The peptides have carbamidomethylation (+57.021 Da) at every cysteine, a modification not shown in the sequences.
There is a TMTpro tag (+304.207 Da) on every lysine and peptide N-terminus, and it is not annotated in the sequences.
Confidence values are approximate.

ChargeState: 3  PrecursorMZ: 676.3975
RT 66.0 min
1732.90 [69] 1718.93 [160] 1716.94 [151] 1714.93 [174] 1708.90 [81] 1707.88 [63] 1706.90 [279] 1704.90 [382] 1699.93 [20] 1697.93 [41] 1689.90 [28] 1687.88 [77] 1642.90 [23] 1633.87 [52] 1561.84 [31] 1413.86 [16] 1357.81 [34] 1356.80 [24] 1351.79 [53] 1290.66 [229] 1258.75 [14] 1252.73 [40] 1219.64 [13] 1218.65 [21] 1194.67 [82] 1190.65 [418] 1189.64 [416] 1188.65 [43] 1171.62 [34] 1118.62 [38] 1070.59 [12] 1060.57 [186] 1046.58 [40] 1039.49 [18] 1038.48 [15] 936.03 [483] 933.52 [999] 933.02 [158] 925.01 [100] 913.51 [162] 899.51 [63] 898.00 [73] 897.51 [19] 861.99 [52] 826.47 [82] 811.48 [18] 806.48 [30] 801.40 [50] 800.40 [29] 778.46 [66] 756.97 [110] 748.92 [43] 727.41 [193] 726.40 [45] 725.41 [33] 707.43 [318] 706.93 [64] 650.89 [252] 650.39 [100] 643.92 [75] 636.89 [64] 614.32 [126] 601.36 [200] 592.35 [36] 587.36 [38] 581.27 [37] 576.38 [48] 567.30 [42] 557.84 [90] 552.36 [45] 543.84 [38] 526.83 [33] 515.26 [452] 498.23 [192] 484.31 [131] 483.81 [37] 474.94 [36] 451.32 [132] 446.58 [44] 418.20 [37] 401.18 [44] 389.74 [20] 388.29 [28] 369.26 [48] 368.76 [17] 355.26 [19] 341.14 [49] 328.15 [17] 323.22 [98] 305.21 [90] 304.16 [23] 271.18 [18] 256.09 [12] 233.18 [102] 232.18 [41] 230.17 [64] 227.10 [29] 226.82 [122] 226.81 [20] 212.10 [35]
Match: KTEFSVLVPNER
ID confidence: 0.99
Molecular formula: C79[13C]14H153N19[15N]4O26 | Theoretical neutral mass: 2026.1708 Da | Explained intensity: 31% | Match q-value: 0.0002 | Species: Bdellovibrio bacteriovorus | Observed mass: 2026.171 Da
Peak labels:
y2: 304.16
cleaved tag: 305.21
internal PNE: 341.14
b1++: 369.26
y3-NH3: 401.18
y3: 418.20
b3++: 484.31
y4-NH3: 498.23
y4: 515.26
b4++: 557.84
b5-H2O++: 592.35
b5++: 601.36
y5: 614.32
b6++: 650.89
b7++: 707.43
y6: 727.41
b8++: 756.97
y7: 826.47
y8: 913.51
y9: 1060.57
y11: 1290.66
b7: 1413.86

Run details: Species of origin: Bdellovibrio bacteriovorus HD100. Sample details: strain: HD100 and K-12 MG1655; material: cell pellet; genotype: wild type; medium: Ca/HEPES buffer. Peptides were generated by digestion with trypsin. Instrument | Orbitrap Fusion Lumos.